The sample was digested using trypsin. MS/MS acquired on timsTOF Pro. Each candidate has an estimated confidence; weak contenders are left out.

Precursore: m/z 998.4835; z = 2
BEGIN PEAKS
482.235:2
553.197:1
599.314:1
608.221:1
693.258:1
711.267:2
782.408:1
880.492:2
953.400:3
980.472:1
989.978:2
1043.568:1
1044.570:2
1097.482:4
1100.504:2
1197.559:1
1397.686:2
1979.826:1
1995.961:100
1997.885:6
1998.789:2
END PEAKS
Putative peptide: GNDHEASLEPSELTELVR (uncertain, 60%)
Observed mass: 1994.952 Da
Explained peaks:
  553.197 b5
  693.258 b7-H2O
  711.267 b7
  953.400 b9
  989.978 precursor-NH3^2
  1043.568 y9
  1044.570 y9+i
  1995.961 precursor